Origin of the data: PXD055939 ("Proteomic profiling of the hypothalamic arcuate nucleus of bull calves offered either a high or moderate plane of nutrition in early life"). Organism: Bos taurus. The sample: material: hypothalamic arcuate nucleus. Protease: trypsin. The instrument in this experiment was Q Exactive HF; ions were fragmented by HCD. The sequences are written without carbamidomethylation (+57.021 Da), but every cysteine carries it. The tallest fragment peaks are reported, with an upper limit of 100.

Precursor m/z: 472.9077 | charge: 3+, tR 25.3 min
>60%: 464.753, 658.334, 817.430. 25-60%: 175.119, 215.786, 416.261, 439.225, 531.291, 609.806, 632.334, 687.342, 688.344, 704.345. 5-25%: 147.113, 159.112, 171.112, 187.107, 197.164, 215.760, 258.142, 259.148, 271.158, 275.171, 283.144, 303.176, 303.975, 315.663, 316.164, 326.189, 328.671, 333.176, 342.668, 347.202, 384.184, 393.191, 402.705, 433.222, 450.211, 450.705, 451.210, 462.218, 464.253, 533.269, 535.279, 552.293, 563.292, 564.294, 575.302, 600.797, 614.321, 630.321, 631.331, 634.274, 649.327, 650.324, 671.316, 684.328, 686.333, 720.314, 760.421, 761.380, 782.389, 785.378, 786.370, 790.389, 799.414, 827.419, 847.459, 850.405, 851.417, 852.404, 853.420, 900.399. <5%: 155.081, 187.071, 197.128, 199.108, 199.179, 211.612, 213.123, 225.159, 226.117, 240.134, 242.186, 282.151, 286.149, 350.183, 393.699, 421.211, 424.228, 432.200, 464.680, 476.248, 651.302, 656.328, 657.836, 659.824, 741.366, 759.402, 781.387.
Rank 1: TPDRVSETDIQR
Certainty: 99%
Modifications: none
Chemical formula: C57H97N19O23
Monoisotopic mass: 1415.7005 Da
Backbone bonds with an ion: 9 of 11
Source protein: Neuroendocrine protein 7B2 (SCG5, A0A3S5ZPW1)
Organism: Bos taurus
Precursor neutral mass: 1415.701 Da
Stretches of unproven order: R4-S6
Fragment assignments: 658.334 is y11++, 439.225 is y11+++, 609.806 is y10++, 416.261 is y3, 632.334 is y5, 531.291 is y4, 175.119 is y1, 303.176 is y2, 171.112 is a2, 552.293 is y9++, 785.378 is b7, 393.191 is b7++, 649.327 is y11-H2O++, 600.797 is y10-H2O++, 684.328 is internal PDRVSE, 614.321 is y5-H2O, 328.671 is b6++, 384.184 is b7-H2O++, 761.380 is y6, 286.149 is y2-NH3, 656.328 is b6, 199.108 is b2